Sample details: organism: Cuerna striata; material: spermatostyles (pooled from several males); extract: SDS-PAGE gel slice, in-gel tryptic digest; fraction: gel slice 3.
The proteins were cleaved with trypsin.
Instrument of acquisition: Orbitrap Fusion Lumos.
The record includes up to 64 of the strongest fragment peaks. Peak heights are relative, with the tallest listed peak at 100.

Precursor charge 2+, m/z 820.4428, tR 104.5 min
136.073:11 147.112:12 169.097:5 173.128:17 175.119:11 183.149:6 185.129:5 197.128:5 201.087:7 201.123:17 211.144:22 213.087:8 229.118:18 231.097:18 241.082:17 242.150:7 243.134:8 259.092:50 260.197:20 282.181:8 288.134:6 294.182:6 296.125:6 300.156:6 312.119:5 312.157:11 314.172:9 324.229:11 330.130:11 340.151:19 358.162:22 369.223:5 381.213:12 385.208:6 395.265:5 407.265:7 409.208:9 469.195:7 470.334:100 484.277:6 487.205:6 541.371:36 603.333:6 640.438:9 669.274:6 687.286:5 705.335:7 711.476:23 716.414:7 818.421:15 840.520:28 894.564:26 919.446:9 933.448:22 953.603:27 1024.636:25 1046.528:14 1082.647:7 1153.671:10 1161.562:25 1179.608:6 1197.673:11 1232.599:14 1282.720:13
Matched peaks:
ion	m/z
y1 +K	147.112
y2 +I	260.197
y4 +PL	470.334
y5 +A	541.371
y6 +V	640.438
y7 +A	711.476
y8 +E	840.520
y9 +L	953.603
y10 +A	1024.636
y11 +E	1153.671
y12 +E	1282.720
b2 +EE	259.092
b3 +V	358.162
b4 +E	487.205
b6 +EA	687.286
b2-H2O	241.082
b3-H2O	340.151
b4-H2O	469.195
b6-H2O	669.274
a2	231.097
int. AP	169.097
int. PL-CO	183.149
int. AL	185.129
int. EA	201.087
int. EV-CO	201.123
int. PL	211.144
int. EV	229.118
int. AVA	242.150
int. LE	243.134
int. APL	282.181
int. EAV	300.156
int. EEA-H2O	312.119
int. EAL	314.172
int. PLI	324.229
int. EEA	330.130
int. ALEA	385.208
int. APLI	395.265
Interpretation: EEVEEALEAVAPLIK (confidence 99%)
Elemental formula: C73H122N16O26
Theoretical neutral mass: 1638.8716 Da
Mass error: -0.3 ppm
Share of listed intensity explained: 68%
Cleavages seen: 12 of 14
Protein match: Proteasome subunit alpha type (g.15575, A0A1B6EX92)
Residues: 232-246
Order not fixed by the main ion series: P12-L13